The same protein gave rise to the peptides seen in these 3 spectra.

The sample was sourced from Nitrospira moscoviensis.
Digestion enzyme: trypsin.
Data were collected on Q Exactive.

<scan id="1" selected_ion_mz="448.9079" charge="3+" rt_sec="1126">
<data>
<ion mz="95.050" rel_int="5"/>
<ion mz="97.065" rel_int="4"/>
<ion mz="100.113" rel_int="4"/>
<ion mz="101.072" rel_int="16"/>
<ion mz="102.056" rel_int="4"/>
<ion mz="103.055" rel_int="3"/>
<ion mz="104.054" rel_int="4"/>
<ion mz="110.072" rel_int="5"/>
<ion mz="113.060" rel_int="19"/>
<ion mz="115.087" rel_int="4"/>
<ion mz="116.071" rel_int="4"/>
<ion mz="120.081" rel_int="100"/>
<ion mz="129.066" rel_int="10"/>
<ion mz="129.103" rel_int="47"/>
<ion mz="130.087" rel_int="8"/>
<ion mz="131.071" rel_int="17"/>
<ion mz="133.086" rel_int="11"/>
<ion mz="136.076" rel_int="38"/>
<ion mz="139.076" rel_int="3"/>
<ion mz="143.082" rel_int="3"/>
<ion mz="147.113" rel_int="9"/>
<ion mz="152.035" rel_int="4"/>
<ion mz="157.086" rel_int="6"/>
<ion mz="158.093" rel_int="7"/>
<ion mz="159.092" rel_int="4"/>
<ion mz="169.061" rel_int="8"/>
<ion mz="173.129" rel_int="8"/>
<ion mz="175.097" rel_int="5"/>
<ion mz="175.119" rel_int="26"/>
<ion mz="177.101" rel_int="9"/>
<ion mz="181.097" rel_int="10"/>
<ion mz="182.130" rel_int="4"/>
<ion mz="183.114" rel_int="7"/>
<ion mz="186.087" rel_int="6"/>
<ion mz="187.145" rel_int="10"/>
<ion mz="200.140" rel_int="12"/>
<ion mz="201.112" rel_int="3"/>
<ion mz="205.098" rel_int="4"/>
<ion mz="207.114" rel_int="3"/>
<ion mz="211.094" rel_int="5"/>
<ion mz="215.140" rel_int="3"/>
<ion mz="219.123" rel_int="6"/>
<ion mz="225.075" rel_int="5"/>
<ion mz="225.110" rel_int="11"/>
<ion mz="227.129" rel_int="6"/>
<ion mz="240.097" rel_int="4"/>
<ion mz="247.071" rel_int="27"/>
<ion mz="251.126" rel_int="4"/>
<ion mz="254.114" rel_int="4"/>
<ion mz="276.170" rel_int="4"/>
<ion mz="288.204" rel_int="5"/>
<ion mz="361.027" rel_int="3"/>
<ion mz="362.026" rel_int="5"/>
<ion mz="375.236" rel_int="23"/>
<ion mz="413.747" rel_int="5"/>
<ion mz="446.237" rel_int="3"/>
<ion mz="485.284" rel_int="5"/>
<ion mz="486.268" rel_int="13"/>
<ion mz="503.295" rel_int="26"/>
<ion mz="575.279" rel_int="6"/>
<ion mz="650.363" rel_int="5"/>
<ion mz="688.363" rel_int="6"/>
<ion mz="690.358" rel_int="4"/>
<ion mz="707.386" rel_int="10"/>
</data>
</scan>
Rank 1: FKQAYGFQSLR
Confidence in the match: near certain, 99%
Fragment assignments: imm. Q 101.072, imm. F 120.081, imm. Y 136.076, y1-NH3 158.093, y1 175.119, int. GF-CO 177.101, int. GF 205.098, b2 276.170, y2 288.204, y3 375.236, y4-H2O 485.284, y4-NH3 486.268, y4 503.295, y5 650.363, y6-NH3 690.358, y6 707.386

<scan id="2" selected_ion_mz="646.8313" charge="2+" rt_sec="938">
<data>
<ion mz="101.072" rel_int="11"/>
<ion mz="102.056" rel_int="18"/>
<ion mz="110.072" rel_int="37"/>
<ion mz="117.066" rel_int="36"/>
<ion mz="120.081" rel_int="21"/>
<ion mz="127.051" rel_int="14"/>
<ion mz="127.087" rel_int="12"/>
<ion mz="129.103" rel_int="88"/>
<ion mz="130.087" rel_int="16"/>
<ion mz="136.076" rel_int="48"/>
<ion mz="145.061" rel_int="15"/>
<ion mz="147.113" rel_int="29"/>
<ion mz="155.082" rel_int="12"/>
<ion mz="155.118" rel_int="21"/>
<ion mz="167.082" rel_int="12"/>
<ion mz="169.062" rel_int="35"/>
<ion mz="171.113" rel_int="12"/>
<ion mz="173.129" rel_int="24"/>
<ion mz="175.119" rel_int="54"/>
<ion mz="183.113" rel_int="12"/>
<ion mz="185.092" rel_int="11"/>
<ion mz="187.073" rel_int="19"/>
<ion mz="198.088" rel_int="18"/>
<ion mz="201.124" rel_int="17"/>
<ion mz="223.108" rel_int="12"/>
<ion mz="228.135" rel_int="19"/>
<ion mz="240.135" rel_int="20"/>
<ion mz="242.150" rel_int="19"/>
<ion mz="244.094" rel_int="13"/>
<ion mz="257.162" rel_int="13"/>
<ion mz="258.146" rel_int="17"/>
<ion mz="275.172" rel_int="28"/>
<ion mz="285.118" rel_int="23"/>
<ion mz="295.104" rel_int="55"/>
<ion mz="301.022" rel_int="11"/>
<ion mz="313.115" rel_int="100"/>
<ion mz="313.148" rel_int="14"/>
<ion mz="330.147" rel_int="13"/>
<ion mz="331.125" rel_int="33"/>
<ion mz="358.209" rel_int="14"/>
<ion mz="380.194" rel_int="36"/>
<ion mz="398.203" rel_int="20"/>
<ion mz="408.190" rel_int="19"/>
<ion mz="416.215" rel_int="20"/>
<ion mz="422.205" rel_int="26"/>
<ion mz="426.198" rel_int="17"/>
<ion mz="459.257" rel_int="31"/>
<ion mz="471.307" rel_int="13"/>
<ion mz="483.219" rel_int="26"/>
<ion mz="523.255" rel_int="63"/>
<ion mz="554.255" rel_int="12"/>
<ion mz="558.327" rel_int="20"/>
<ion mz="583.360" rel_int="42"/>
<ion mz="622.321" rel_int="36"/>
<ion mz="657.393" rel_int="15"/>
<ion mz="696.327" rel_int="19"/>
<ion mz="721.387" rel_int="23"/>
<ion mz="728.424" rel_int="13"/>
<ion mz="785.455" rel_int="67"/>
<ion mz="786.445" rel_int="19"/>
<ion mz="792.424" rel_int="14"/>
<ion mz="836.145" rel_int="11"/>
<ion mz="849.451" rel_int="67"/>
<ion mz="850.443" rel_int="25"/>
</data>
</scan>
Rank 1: EGGSIGAVVTM[+15.9949]QK
Confidence in the match: near certain, 99%
Fragment assignments: imm. Q 101.072, a1 102.056, y1-H2O 129.103, y1-NH3 130.087, y1 147.113, b2-H2O 169.062, b2 187.073, int. GAV 228.135, int. IGA 242.150, b3 244.094, y2-H2O 257.162, y2-NH3 258.146, y2 275.172, b4-H2O 313.115, b4 331.125, y3-CH4SO 358.209, y8-H2O^2 416.215, y3 422.205, b5-H2O 426.198, y4-CH4SO 459.257, b6-H2O 483.219, y4 523.255, b7-H2O 554.255, y5-CH4SO 558.327, y5 622.321, y6-CH4SO 657.393, y6 721.387, y8-CH4SO 785.455, y7 792.424, y8 849.451

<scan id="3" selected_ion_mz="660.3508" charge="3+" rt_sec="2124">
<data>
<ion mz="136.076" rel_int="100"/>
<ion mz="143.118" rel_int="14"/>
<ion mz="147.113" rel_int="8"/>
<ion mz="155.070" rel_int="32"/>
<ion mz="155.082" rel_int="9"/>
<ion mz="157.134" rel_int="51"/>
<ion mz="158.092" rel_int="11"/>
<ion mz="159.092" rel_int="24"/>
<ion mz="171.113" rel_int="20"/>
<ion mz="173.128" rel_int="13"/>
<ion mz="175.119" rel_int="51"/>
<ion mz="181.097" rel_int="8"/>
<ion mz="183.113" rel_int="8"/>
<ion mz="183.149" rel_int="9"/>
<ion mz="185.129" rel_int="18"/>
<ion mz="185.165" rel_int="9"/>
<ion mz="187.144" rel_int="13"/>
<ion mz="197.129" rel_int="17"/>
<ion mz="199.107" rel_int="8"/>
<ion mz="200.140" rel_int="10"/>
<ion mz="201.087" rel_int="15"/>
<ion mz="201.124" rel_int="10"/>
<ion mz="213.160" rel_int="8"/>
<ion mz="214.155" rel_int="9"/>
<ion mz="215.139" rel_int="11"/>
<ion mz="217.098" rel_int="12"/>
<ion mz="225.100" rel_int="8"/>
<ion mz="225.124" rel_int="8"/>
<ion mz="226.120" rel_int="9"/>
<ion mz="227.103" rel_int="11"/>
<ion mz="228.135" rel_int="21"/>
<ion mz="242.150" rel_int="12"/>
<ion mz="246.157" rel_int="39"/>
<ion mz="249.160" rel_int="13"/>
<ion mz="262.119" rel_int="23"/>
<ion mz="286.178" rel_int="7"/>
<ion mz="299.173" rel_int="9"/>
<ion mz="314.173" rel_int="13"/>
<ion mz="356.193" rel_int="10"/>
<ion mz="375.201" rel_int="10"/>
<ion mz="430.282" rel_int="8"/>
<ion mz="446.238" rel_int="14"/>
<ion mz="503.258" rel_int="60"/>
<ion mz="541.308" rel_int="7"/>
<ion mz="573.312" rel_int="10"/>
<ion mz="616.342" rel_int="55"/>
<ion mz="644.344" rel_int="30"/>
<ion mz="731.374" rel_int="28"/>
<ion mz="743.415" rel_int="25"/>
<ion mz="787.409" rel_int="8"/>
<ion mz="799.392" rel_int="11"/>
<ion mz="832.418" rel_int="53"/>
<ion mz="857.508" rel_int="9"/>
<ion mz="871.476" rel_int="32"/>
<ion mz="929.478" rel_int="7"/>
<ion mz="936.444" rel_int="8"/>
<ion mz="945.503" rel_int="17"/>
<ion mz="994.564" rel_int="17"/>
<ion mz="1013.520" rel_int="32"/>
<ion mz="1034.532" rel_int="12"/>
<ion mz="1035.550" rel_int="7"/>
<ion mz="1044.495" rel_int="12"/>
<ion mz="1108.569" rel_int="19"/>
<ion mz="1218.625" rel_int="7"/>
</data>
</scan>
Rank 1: KMAELAVQYLTDLGAEAR
Confidence in the match: near certain, 98%
Fragment assignments: imm. Y 136.076, int. AV-CO 143.118, int. LA-CO 157.134, y1-NH3 158.092, int. AV 171.113, y1 175.119, int. LA 185.129, int. LT-CO 187.144, int. LT-H2O 197.129, int. VQ-CO 200.140, int. AE 201.087, int. LT 215.139, int. VQ 228.135, int. LGA 242.150, y2 246.157, int. AVQ 299.173, int. AEL 314.173, y3 375.201, y4 446.238, y5 503.258, b5 573.312, y6 616.342, b6 644.344, y7 731.374, b7 743.415, y8 832.418, b8 871.476, y9 945.503, b9 1034.532, y10 1108.569, y11-H2O 1218.625

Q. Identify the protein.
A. Putative Peptidase M20 (NITMOv2_4593, A0A0K2GJ51).

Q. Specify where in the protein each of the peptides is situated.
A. KMAELAVQYLTDLGAEAR (43-60), FKQAYGFQSLR (272-282), EGGSIGAVVTMQK (393-405).

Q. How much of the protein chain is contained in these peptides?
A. They account for 42 of the protein's 455 residues (9%).